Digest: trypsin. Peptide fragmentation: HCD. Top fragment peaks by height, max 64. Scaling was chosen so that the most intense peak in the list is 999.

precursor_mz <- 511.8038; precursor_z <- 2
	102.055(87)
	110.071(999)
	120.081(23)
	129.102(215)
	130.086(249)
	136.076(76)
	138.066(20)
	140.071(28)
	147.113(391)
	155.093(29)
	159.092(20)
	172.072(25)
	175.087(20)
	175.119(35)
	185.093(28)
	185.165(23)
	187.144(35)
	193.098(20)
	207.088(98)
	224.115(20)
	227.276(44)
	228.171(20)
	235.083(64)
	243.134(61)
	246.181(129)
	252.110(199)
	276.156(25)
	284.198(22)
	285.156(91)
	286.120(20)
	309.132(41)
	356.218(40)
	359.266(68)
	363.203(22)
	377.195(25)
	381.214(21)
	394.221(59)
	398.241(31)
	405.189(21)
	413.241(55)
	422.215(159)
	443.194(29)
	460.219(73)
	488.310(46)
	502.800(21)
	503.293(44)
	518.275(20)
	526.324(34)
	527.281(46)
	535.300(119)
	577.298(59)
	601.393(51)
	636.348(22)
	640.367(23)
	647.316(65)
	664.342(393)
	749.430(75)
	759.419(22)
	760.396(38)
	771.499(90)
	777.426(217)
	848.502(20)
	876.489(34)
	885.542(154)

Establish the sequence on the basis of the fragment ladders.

The precursor sits at m/z 511.8038 with charge 2+, so the neutral mass is 1021.593 Da.

Starting from water plus a proton (19.018), the y series reads from the C-terminus:
y1 147.113: +128.095 = K
y2 246.181: +99.068 = V
y3 359.266: +113.085 = L/I
y4 488.310: +129.044 = E
y5 601.393: +113.083 = L/I
y7 771.499: +170.106 = a mass that would fit A + V, or G + L/I
y8 885.542: +114.043 = N
What is left from the last y ion to MH+: 137.06 = H

Reading from the N-terminal end, the b series starts at a proton (1.007):
b2 252.110: +251.103 = a mass that would fit H + N
b3 309.132: +57.022 = G
b4 422.215: +113.083 = L/I
b5 535.300: +113.085 = L/I
b6 664.342: +129.042 = E
b7 777.426: +113.084 = L/I
b8 876.489: +99.063 = V
Mass difference, last b ion to MH+ minus H2O: 128.10 = K

Spectrum assigned to HNGIIELVK (calc. 1021.592 Da). The ladders do not distinguish L from I.

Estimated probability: 0.99
Explained peaks: [(102.055, "immonium E"), (110.071, "immonium H"), (129.102, "y1-18"), (130.086, "y1-17"), (147.113, "y1"), (172.072, "internal NG"), (224.115, "a2"), (228.171, "y2-18"), (235.083, "b2-17"), (243.134, "internal IE"), (246.181, "y2"), (252.110, "b2"), (284.198, "internal GII"), (285.156, "internal NGI"), (309.132, "b3"), (356.218, "internal IIE"), (359.266, "y3"), (394.221, "a4"), (398.241, "internal NGII"), (405.189, "b4-17"), (413.241, "internal GIIE"), (422.215, "b4"), (488.310, "y4"), (502.800, "parent-18^2+"), (503.293, "parent-17^2+"), (518.275, "b5-17"), (535.300, "b5"), (601.393, "y5"), (636.348, "a6"), (647.316, "b6-17"), (664.342, "b6"), (749.430, "a7"), (759.419, "b7-18"), (760.396, "b7-17"), (771.499, "y7"), (777.426, "b7"), (848.502, "a8"), (876.489, "b8"), (885.542, "y8")]